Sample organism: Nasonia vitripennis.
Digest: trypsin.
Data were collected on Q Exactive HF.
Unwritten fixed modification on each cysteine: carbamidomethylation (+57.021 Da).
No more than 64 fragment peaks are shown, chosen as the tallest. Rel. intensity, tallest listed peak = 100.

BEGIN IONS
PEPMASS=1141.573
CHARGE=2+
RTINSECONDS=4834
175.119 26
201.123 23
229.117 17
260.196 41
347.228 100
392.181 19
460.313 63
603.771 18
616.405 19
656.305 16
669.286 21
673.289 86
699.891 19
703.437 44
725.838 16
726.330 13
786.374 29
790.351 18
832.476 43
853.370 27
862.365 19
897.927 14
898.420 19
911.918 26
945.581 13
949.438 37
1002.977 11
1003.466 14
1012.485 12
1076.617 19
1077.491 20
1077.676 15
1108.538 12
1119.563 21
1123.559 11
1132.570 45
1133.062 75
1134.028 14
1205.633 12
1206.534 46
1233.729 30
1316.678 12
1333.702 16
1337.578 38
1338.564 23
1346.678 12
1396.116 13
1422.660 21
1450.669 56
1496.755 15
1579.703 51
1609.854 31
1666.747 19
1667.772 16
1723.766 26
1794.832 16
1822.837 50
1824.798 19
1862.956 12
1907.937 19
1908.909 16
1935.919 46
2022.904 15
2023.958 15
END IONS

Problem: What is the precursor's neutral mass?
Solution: Evaluating 2 × (m/z − 1.00728) gives 2281.131 Da.

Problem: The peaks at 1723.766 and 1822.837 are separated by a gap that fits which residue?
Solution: The two peaks differ by 99.071; this matches valine (V), residue mass 99.068.

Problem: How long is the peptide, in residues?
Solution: Residues: 20.

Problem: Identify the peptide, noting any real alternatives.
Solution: TREGNDLYQEMIESGVISLK - 99%

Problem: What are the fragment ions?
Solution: internal-IS = 201.123 | internal-DL = 229.117 | y2 = 260.196 | y3 = 347.228 | internal-DLY = 392.181 | y4 = 460.313 | b10(2+) = 603.771 | y6 = 616.405 | b11(2+) = 669.286 | b6 = 673.289 | y7 = 703.437 | b12(2+) = 725.838 | b7 = 786.374 | b13(2+) = 790.351 | y8 = 832.476 | b15-H2O(2+) = 853.370 | b16(2+) = 911.918 | b8 = 949.438 | b18-H2O(2+) = 1002.977 | b18-NH3(2+) = 1003.466 | y10 = 1076.617 | b9 = 1077.491 | parent-H2O(2+) = 1132.570 | parent-NH3(2+) = 1133.062 | y11 = 1205.633 | b10 = 1206.534 | y12-NH3 = 1316.678 | y12 = 1333.702 | b11 = 1337.578 | a12 = 1422.660 | b12 = 1450.669 | y13 = 1496.755 | b13 = 1579.703 | y14 = 1609.854 | b14 = 1666.747 | b15 = 1723.766 | a16 = 1794.832 | b16 = 1822.837 | b17 = 1935.919 | b18 = 2022.904